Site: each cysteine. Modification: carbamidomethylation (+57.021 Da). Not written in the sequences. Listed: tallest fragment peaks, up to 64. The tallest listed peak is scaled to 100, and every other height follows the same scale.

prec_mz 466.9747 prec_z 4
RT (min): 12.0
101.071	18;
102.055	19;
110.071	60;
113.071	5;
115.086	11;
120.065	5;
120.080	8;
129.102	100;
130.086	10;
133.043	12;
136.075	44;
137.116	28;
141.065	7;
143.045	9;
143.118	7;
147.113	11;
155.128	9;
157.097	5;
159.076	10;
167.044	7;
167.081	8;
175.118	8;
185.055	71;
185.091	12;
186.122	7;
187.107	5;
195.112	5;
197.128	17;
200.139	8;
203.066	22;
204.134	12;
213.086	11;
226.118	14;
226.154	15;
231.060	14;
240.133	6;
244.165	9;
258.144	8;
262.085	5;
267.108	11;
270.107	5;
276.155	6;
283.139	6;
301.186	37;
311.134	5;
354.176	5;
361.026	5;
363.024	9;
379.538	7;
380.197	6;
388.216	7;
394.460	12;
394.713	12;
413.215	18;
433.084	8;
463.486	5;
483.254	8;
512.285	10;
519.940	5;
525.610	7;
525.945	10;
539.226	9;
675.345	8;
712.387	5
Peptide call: CEIHHGQTGGIYVHEK
Confidence in the match: 90%
Modifications: only the fixed ones; Molecular formula: C80H121N25O25S; Monoisotopic mass: 1863.8686 Da; Explained intensity: 41%; Cleavages seen: 7 of 15; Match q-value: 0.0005; Measured neutral mass: 1863.870 Da; Residues the ladder does not order: C1-E2, I3-G10
Explained peaks:
* 129.10 = y1-H2O
* 110.07 = imm(H)
* 136.08 = imm(Y)
* 102.06 = imm(E)
* 413.22 = y3
* 101.07 = imm(Q)
* 394.71 = y6^2+
* 133.04 = a1
* 147.11 = y1
* 130.09 = y1-NH3
* 525.95 = y14^3+
* 512.29 = y4
* 539.23 = b10^2+
* 675.35 = y5
* 258.14 = y2-H2O
* 276.16 = y2
* 262.09 = a2

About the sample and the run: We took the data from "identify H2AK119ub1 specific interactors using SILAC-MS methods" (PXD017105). Sample origin: Homo sapiens. The sample: strain: HEK293T; material: nuclear extract pull-down; extract: mononucleosome pull-down, in-gel digest; bait: H2AK119ub1 mononucleosome and unmodified H2A mononucleosome mixed. The proteins were cleaved with trypsin. The peptide ions were fragmented by HCD; the mass spectrometer was Q Exactive.